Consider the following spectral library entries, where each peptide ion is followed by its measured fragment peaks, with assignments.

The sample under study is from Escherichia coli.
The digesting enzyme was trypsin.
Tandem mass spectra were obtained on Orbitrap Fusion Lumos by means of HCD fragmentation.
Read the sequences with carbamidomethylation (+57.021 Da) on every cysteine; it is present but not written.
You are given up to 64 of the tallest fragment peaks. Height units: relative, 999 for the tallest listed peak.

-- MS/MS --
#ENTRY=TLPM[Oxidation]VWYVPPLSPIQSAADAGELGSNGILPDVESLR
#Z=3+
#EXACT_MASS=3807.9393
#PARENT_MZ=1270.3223
#m/z	rel. int.	Ion
155.860	53
175.119	78	y1
178.286	943
178.291	130
242.187	61
344.165	118	int. PM[Oxidation]V
358.162	75
375.236	82	y3
443.251	46
471.246	71
504.279	87	y4
530.244	74	int. PM[Oxidation]VW
584.332	45
603.348	91	y5
733.426	49
744.377	51	b6
764.381	45
792.377	176	int. PM[Oxidation]VWYV
815.428	999	y7
889.430	89	b7-H2O
893.425	65
907.440	93	b7
928.513	620	y8
978.514	64	a8
988.499	321	b8-H2O
1006.510	934	b8
1077.562	78
1098.617	103	y10
1154.051	46
1179.997	61
1199.923	46
1205.120	66	y24^2+
1212.660	105	y11
1229.600	44
1248.639	45	y25^2+
1249.138	77	y25^2+ isotope
1264.615	47
1264.966	74
1279.548	69
1299.693	79	y12
1313.700	97	b11
1334.662	70
1336.090	67
1356.715	262	y13
1385.623	63
1393.225	82	y28-H2O^2+
1400.729	82	b12
1402.231	984	y28^2+
1441.730	70
1447.747	125
1451.766	54	y29^2+
1469.800	88	y14
1536.372	49
1561.278	50
1561.783	117
1562.281	299
1612.804	222
1655.865	44	y16
1656.865	75	y16 isotope
1669.348	60
1783.906	44
1841.933	50	y18
1875.947	107
1989.036	162
Match confidence: near certain, 98%

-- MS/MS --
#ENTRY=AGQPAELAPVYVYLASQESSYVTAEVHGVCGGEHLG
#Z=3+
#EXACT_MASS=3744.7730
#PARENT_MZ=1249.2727
#m/z	rel. int.	Ion
167.191	37
167.246	56
167.302	27
169.098	43	int. PA
178.285	200
178.290	117
242.187	53
257.125	107	b3
298.141	172	int. PAE
360.193	42	int. PVY
369.178	29
411.225	142	int. PAEL
425.216	56	b5
454.268	39
459.262	38	int. PVYV
482.263	164	int. PAELA
554.259	135	b6
556.310	26
610.322	29
622.325	60	int. PVYVY
627.348	47
650.316	38	b7-NH3
667.343	198	b7
693.361	31
720.370	35	b8-H2O
729.301	58	y7
735.410	29	int. PVYVYL
738.381	379	b8
758.872	32
806.447	57
841.449	27
885.391	99	y9
940.515	27
1022.451	92	y10
1053.550	30
1101.992	40	y21^2+
1121.519	81	y11
1137.513	36	y22^2+
1158.225	31
1161.795	29
1163.896	431	y33^3+
1194.056	43	y23^2+
1200.578	40
1243.595	45	parent-NH3^3+
1275.586	76	y24^2+
1321.599	54	y13
1325.119	60	y25^2+
1406.653	82	y26^2+
1411.159	35
1422.647	120	y14
1445.177	41
1495.709	41	y28-H2O^2+
1504.714	999	y28^2+
1521.715	65	y15
1540.233	458	y29^2+
1596.775	162	y30^2+
1661.296	92	y31^2+
1684.780	33	y16
1696.811	37	y32^2+
1697.316	93	y32^2+ isotope
1745.341	215	y33^2+
1771.811	28	y17
1858.844	47	y18
1987.886	27	y19
Match confidence: near certain, 99%